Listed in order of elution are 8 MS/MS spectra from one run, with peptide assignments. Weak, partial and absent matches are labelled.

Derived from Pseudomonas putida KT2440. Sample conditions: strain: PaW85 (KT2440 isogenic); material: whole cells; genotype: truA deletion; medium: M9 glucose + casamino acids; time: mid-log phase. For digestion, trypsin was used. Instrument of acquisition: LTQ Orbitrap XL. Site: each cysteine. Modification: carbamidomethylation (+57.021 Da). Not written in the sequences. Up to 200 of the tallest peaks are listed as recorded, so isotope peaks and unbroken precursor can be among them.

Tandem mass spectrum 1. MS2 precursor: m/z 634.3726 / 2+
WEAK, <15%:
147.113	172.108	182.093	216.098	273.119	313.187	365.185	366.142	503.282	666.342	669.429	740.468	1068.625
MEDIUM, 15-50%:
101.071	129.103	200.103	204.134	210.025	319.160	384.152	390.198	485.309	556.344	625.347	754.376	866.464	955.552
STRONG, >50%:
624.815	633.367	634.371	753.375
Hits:
- QALSAQLAPVAAK (confidence 98%)
Modified residues: none | Monoisotopic mass: 1266.7296 Da | From protein: Nuclease SbcCD subunit C (sbcC, Q88LB1) | Residues: 315-327 | Observed mass: 1266.731 Da
Fragment annotation: 147.113: y1, 485.309: y5, 556.344: y6, 669.429: y7, 955.552: y10, 200.103: b2, 313.187: b3, 129.103: y1-H2O, 182.093: b2-H2O, 101.071: a1, 172.108: a2, 634.371: p++

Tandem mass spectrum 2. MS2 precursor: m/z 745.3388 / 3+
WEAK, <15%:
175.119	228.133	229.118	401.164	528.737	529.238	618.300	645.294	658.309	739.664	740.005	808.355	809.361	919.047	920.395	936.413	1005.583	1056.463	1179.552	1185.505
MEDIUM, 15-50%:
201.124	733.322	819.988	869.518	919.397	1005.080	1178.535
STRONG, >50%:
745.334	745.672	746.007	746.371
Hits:
- RPEDFYQIEHWDEWQR (confidence 99%)
Modified residues: none | Monoisotopic mass: 2232.9977 Da | From protein: Oxidoreductase, iron-sulfur-binding (PP_5212, Q88CG9) | Residues: 231-246 | Observed mass: 2232.995 Da
Fragment annotation: 175.119: y1, 618.300: y4, 733.322: y5, 919.397: y6, 1056.463: y7, 528.737: y7++, 1185.505: y8, 645.294: b5, 808.355: b6, 936.413: b7, 1178.535: b9, 658.309: b10++, 739.664: p-NH3+++, 745.334: p+++, 529.238: y7++ iso1, 740.005: p-NH3+++ iso1, 745.672: p+++ iso1, 746.007: p+++ iso2, 809.361: b6 iso1, 920.395: y6 iso1

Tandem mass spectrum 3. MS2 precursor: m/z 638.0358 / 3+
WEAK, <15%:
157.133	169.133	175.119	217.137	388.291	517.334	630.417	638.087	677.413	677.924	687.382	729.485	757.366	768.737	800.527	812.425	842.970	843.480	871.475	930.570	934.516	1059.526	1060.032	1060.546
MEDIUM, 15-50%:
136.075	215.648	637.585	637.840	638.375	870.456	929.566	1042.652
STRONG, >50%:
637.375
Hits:
- VKDTDPTILEAVLEKLK (confidence 99%)
Modified residues: none | Monoisotopic mass: 1911.0928 Da | From protein: UDP-N-acetylglucosamine 1-carboxyvinyltransferase (murA, Q88P88) | Residues: 254-270 | Observed mass: 1911.086 Da
Fragment annotation: 388.291: y3, 517.334: y4, 630.417: y5, 729.485: y6, 800.527: y7, 929.566: y8, 1042.652: y9, 677.413: y12++, 842.970: y15++, 757.366: b7, 870.456: b8, 930.570: y8 iso1

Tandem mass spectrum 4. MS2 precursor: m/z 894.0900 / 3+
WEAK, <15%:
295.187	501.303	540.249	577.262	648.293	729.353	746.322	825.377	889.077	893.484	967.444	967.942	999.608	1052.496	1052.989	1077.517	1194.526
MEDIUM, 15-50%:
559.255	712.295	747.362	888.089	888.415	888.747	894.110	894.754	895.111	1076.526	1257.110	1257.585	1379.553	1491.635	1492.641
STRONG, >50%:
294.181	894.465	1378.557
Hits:
- EGDKFAVLTDILGDEDHLGDMDFK (confidence 90%)
Modified residues: none | Monoisotopic mass: 2679.2374 Da | From protein: Polyribonucleotide nucleotidyltransferase (pnp, Q88DW0) | Residues: 472-495 | Observed mass: 2679.248 Da
Fragment annotation: 294.181: y2, 540.249: y4, 712.295: y6, 825.377: y7, 1378.557: y12, 1491.635: y13, 746.322: y13++, 967.444: y17++, 1052.496: y19++, 577.262: b5, 648.293: b6, 747.362: b7, 1076.526: b10, 559.255: b5-H2O, 729.353: b7-H2O, 888.089: p-H2O+++, 295.187: y2 iso1, 967.942: y17++ iso1, 1379.553: y12 iso1, 1492.641: y13 iso1

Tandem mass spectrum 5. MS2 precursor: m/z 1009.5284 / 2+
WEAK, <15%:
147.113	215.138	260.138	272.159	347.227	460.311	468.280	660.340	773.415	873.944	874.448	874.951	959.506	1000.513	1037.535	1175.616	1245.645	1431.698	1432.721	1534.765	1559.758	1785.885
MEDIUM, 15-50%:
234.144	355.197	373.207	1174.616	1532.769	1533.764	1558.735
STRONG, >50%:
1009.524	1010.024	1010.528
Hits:
- SAITITDAAHDYLADLLSK (confidence 99%)
Modified residues: none | Monoisotopic mass: 2017.0368 Da | From protein: Fe/S biogenesis protein NfuA (nfuA, Q88KB2) | Residues: 2-20 | Observed mass: 2017.042 Da
Fragment annotation: 147.113: y1, 234.144: y2, 347.227: y3, 460.311: y4, 1174.616: y10, 1245.645: y11, 1431.698: y13, 1532.769: y14, 873.944: y16++, 272.159: b3, 373.207: b4, 1558.735: b15, 355.197: b4-H2O, 468.280: b5-H2O, 1000.513: p-H2O++, 1009.524: p++, 215.138: internal-IT, 874.448: y16++ iso1, 874.951: y16++ iso2, 1010.024: p++ iso1, 1010.528: p++ iso2, 1175.616: y10 iso1, 1533.764: y14 iso1, 1534.765: y14 iso2

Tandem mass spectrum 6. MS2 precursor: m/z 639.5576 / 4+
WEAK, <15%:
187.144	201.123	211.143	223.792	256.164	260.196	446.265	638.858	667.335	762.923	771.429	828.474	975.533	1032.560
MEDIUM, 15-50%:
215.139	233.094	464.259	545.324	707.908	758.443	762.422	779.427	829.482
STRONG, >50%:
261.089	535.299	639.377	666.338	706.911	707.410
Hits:
- LTMADVMGESAYNDDLANVVADLK (confidence 90%)
Modified residues: none | Monoisotopic mass: 2554.1931 Da | From protein: Arginine--tRNA ligase (argS, Q88CU1) | Residues: 252-275 | Observed mass: 2554.201 Da
Fragment annotation: 260.196: y2, 446.265: y4, 545.324: y5, 758.443: y7, 829.482: y8, 215.139: b2, 187.144: a2

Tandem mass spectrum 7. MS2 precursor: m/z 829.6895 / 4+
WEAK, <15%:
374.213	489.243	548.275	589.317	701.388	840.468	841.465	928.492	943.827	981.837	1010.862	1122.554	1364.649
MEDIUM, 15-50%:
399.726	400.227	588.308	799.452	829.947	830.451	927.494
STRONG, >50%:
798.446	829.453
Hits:
- LGIDYVFANELEVVDGKVTGVAVEPIVDAQR (confidence 90%)
Modified residues: none | Monoisotopic mass: 3314.7398 Da | From protein: Phosphoserine phosphatase (serB, Q88DB8) | Residues: 309-339 | Observed mass: 3314.729 Da
Fragment annotation: 374.213: y3, 489.243: y4, 588.308: y5, 701.388: y6, 798.446: y7, 399.726: y7++, 927.494: y8, 1122.554: b10, 1364.649: b12, 400.227: y7++ iso1, 589.317: y5 iso1, 799.452: y7 iso1, 928.492: y8 iso1

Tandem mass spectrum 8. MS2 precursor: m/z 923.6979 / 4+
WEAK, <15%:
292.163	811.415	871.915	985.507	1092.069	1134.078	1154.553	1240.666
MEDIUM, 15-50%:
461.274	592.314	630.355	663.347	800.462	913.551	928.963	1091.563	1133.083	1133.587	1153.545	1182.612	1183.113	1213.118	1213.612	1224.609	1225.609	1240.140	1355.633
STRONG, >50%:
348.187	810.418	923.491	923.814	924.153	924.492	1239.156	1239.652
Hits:
- GSLYVTRPTLATYANNAENTQAMADDLFAMIGSGK (confidence 60%)
- another sequence or form (confidence 40%)
Observed mass: 3690.762 Da
Fragment annotation: 348.187: y4, 461.274: y5, 592.314: y6, 663.347: y7, 810.418: y8, 1153.545: y11, 1224.609: y12, 1355.633: y13, 811.415: y8 iso1, 1154.553: y11 iso1, 1225.609: y12 iso1